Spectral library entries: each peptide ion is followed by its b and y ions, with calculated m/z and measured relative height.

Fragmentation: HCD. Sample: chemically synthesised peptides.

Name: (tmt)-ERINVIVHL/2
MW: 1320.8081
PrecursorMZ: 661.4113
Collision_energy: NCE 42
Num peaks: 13
132.102 3 y1
269.161 100 y2
359.213 5 b1
368.229 7 y3
371.724 29 b4++
421.258 48 b5++
477.800 79 b6++
515.314 12 b2
527.335 29 b7++
742.441 21 b4
841.509 46 b5
954.593 55 b6
1053.662 29 b7

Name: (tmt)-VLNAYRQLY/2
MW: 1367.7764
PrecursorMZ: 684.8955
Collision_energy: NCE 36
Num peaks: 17
182.081 17 y1
295.165 10 y2
329.239 65 b1
423.224 2 y3
442.323 30 b2
473.787 74 b6++
537.817 36 b7++
556.366 49 b3
579.325 11 y4
594.359 28 b8++
627.403 100 b4
742.388 10 y5
790.466 45 b5
813.425 16 y6
927.468 34 y7
946.567 7 b6
1040.552 77 y8

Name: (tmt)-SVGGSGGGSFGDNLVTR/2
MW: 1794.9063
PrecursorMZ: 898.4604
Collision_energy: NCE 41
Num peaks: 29
175.119 63 y1
276.167 14 y2
317.202 81 b1
375.235 8 y3
416.271 25 b2
473.292 18 b3
488.319 11 y4
530.314 17 b4
602.362 100 y5
617.346 13 b5
674.367 11 b6
717.389 4 y6
731.389 14 b7
774.410 7 y7
788.410 19 b8
875.442 30 b9
921.479 5 y8
1008.511 3 y9
1022.510 7 b10
1065.532 3 y10
1079.532 5 b11
1122.554 7 y11
1179.575 5 y12
1194.559 16 b12
1266.607 5 y13
1308.602 14 b13
1323.629 4 y14
1380.650 13 y15
1479.719 5 y16

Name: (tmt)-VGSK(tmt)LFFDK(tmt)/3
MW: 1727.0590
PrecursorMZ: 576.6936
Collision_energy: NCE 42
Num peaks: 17
329.239 30 b1
376.276 100 y1
386.260 13 b2
415.779 18 b4++
472.321 21 b5++
473.292 11 b3
491.303 23 y2
545.855 22 b6++
619.389 7 b7++
628.394 4 y6++
638.371 27 y3
671.910 4 y7++
676.903 38 b8++
700.421 32 y8++
830.550 4 b4
898.524 13 y5
1399.835 3 y8

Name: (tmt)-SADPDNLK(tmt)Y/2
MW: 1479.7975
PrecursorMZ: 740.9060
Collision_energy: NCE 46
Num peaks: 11
182.081 3 y1
317.202 36 b1
388.239 20 b2
503.266 100 b3
539.339 15 y2
652.423 5 y3
715.346 22 b5
766.466 8 y4
829.389 15 b6
942.473 3 b7
978.546 10 y6

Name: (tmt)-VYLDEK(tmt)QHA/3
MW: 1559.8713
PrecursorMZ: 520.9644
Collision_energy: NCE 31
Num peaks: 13
227.114 19 y2
329.239 6 b1
356.719 3 y4++
421.240 6 y5++
492.302 8 b2
603.860 47 b6++
605.386 5 b3
616.827 2 y8++
667.890 100 b7++
720.413 25 b4
849.456 5 b5
956.500 1 y6
1069.584 2 y7

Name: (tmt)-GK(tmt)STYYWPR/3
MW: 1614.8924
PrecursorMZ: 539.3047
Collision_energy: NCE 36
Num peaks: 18
175.119 32 y1
272.172 16 y2
287.192 3 b1
322.728 5 b2++
366.244 4 b3++
416.768 17 b4++
458.251 6 y3
498.300 57 b5++
579.832 100 b6++
621.314 7 y4
665.361 5 y8++
672.871 31 b7++
721.398 12 b8++
784.378 8 y5
885.425 6 y6
972.457 8 y7
995.593 4 b5
1158.656 9 b6

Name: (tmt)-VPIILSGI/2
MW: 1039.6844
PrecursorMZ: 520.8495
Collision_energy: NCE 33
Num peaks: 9
132.102 21 y1
189.123 24 y2
276.155 19 y3
329.239 26 b1
539.375 55 b3
652.460 100 b4
765.544 31 b5
852.576 12 b6
909.597 9 b7

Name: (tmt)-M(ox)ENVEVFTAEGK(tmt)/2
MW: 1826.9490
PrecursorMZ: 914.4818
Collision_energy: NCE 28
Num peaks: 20
376.276 42 y1
377.206 26 b1
433.297 100 y2
506.248 24 b2
562.340 30 y3
620.291 12 b3
633.377 33 y4
719.360 27 b4
734.425 41 y5
848.402 33 b5
881.493 71 y6
947.471 25 b6
980.561 33 y7
1094.539 13 b7
1109.604 41 y8
1195.587 8 b8
1208.672 14 y9
1322.715 17 y10
1395.666 13 b10
1451.758 12 y11

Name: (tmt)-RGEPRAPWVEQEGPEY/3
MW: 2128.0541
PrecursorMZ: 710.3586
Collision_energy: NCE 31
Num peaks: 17
182.081 22 y1
286.671 6 b3++
311.124 2 y2
386.271 3 b1
408.177 17 y3
413.248 1 b5++
448.767 2 b6++
465.198 7 y4
572.335 14 b3
590.333 6 b8++
639.867 8 b9++
704.388 31 b10++
768.418 25 b11++
832.939 40 b12++
861.450 100 b13++
909.976 2 b14++
974.497 24 b15++

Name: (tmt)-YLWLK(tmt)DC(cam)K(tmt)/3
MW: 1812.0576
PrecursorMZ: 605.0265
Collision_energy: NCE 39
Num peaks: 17
376.276 20 y1
393.234 95 b1
504.799 22 y4++
506.318 64 b2
536.306 100 y2
561.341 30 y5++
581.873 18 b5++
639.387 59 b6++
651.333 43 y3
654.381 58 y6++
692.397 35 b3
710.923 53 y7++
719.402 3 b7++
805.481 18 b4
1008.591 11 y4
1121.675 11 y5
1307.755 2 y6